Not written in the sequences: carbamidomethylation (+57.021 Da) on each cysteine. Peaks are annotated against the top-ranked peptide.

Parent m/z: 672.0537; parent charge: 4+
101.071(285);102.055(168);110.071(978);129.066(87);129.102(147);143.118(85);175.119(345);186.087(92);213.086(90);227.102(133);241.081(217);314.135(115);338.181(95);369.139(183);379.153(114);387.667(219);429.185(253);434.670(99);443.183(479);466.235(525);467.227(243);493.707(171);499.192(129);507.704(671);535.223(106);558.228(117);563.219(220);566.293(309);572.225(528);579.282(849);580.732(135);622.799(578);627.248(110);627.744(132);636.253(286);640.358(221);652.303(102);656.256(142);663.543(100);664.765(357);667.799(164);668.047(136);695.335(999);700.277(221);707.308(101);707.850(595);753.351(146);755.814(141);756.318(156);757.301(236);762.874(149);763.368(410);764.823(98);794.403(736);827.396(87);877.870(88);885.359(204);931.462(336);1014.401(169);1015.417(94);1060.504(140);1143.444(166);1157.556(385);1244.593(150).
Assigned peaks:
101.071	immonium Q
102.055	immonium E
110.071	immonium H
175.119	y1
186.087	int. QG
213.086	a2
227.102	int. PE
241.081	b2
314.135	int. SPE
369.139	b3
379.153	b7++
434.670	b8-NH3++
443.183	b8++
466.235	y7++
467.227	y3
499.192	b9-NH3++
507.704	b9++
535.223	a5
563.219	b5
566.293	y4
572.225	b10++
579.282	y9++
622.799	y10++
627.248	b11-H2O++
627.744	b11-NH3++
636.253	b11++
656.256	b12-NH3++
664.765	b12++
667.799	parent-NH3++++
668.047	parent-NH3++++ M+1
695.335	y5
700.277	b6
707.308	b19+++
707.850	y12++
755.814	b14-H2O++
756.318	b14-H2O++ M+1
757.301	b7
762.874	y13-H2O++
763.368	y13-NH3++
764.823	b14++
794.403	y6
827.396	y14-H2O++
877.870	b16++
885.359	b8
931.462	y7
1014.401	b9
1060.504	y8
1143.444	b10
1157.556	y9
1244.593	y10
Leading candidate: (pyro)-QEQGHHGQEEQGLSPEHVEVYER
P(correct): 99%
Competing matches: -
PTMs: cyclisation to pyroglutamate on the N-terminus
Elemental formula: C113H165N35O42
Matched intensity: 88%
Bond coverage: 19 of 22
Observed mass: 2684.186 Da

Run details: Species sampled: Homo sapiens. Conditions of this sample: material: ejaculated spermatozoa. Frag. method: HCD.